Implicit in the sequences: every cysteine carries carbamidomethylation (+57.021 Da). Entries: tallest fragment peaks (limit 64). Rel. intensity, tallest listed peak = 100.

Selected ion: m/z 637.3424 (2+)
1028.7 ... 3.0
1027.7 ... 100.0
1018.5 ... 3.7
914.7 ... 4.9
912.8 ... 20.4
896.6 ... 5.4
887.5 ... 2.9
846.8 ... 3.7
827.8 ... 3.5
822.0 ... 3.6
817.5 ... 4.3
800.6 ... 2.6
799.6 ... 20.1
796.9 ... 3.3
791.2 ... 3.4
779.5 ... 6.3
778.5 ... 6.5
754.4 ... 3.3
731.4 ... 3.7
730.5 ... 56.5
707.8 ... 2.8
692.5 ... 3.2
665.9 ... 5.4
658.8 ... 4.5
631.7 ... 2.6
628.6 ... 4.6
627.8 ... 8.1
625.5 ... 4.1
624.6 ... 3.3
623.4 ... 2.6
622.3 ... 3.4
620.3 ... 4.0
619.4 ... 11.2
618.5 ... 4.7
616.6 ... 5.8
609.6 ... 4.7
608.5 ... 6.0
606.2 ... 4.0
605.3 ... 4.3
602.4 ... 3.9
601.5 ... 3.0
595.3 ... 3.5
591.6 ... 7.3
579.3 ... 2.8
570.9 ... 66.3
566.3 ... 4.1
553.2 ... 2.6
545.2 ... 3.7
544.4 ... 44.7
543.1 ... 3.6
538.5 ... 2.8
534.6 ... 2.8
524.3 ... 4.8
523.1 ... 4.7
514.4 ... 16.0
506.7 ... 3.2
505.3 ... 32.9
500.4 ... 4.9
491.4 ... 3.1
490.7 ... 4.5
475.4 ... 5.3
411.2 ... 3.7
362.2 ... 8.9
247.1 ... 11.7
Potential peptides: {"[Delta:H(2)C(2)]-DGYIRVPSILD": 0.85, "none of these": 0.15}
Mods: an acetaldehyde adduct on the N-terminus
Calculated mass: 1272.6714 Da
Mass error: -0.9 ppm
Share of listed intensity explained: 62%
Bond coverage: 6 of 10
Source protein: Glutamyl-tRNA(Gln) amidotransferase subunit C (gatC, O06492)
Location: 86-96
Organism: Bacillus subtilis
Observed mass: 1272.670 Da
Order not shown by the fragments: D1-Y3, R5-V6, P7-S8
Marked peaks: 247.1 [y2] | 544.4 [y5] | 799.6 [y7] | 912.8 [y8] | 362.2 [b3] | 475.4 [b4] | 730.5 [b6] | 914.7 [b8] | 1027.7 [b9] | 514.4 [b9^2] | 570.9 [b10^2] | 625.5 [y6-H2O] | 896.6 [b8-H2O] | 545.2 [y5 iso1] | 731.4 [b6 iso1] | 800.6 [y7 iso1] | 1028.7 [b9 iso1]

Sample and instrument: The sample was sourced from Bacillus subtilis subsp. subtilis str. 168. The sample: strain: 168 trp+; material: cells (intracellular proteins); extract: Lys-C digest; method: LTQ Orbitrap Elite, CID. Dissociation method: CID. Fragment masses are of low resolution, good to about 0.5 m/z.